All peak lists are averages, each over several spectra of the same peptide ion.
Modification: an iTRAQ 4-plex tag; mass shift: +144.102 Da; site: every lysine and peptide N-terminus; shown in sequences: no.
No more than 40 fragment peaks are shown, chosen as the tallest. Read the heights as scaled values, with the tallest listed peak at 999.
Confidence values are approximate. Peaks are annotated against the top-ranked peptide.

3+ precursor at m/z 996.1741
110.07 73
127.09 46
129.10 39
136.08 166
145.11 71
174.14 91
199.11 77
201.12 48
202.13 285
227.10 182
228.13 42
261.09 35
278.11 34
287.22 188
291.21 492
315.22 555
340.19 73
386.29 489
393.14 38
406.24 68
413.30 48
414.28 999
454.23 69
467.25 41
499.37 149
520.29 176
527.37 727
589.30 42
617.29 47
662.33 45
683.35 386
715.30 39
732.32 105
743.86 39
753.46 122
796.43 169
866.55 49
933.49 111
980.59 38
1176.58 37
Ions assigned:
414.28: b3
527.37: b4
315.22: b2
291.21: y1
386.29: a3
683.35: y4
202.13: b1
287.22: a2
227.10: int. PE
520.29: y3
796.43: y5
136.08: immonium Y
499.37: a4
753.46: b6
933.49: y6
732.32: int. PELNYD
174.14: a1
199.11: int. PE-CO
340.19: int. LPE
110.07: immonium H
145.11: cleaved tag
454.23: int. PELN
406.24: y2
866.55: b7
617.29: int. PELNY
662.33: y9 2+
228.13: int. LN
467.25: y6 2+
743.86: y10 2+
393.14: int. NYD
980.59: b8
1176.58: y8
278.11: int. NY
Top hit: GLVLPELNYDLEYFNEHLYNDK, almost certain
Modified residues: only the fixed ones; Bond coverage: 16 of 21; Organism: Plasmodium falciparum; Residues whose order the peaks leave open: P5-E6, Y9-E12, N15-E16

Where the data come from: Sample origin: Plasmodium falciparum. Peptide fragmentation: HCD.